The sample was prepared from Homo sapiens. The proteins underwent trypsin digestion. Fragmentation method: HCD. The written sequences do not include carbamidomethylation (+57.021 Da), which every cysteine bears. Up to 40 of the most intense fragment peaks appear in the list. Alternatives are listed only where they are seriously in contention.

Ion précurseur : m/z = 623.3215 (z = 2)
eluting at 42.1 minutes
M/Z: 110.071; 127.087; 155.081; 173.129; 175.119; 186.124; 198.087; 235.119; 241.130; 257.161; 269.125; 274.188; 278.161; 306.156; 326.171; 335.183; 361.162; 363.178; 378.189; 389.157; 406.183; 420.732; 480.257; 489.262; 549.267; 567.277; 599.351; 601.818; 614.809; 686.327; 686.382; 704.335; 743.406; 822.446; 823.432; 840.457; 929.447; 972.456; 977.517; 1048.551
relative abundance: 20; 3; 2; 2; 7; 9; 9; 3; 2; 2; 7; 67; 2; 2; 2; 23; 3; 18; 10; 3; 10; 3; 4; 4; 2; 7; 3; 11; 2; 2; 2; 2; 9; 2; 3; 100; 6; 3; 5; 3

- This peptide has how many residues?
  The peptide is 12 residues long.

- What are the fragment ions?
  110.07 Imm-H, 127.09 internal PG-CO, 155.08 internal PG, 175.12 y1, 198.09 b2, 235.12 internal HP, 241.13 a3, 257.16 y2-NH3, 269.13 b3, 274.19 y2, 306.16 internal PAH, 326.17 internal PID, 335.18 y6-NH3++, 363.18 internal AHPG, 378.19 a4, 406.18 b4, 420.73 y8++, 480.26 y9-H2O++, 489.26 y9++, 567.28 internal PGSPID, 599.35 y5, 614.81 prec-NH3++, 686.38 y6, 743.41 y7, 822.45 y8-H2O, 823.43 y8-NH3, 840.46 y8, 972.46 b10, 977.52 y9, 1048.55 y10

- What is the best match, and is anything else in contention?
  (carb)-GPAHPGSPIDVR (99%)

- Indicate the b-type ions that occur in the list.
  b2, b3, b4 and b10.

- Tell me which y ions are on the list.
  y1, y2, y5, y6, y7, y8, y9 and y10.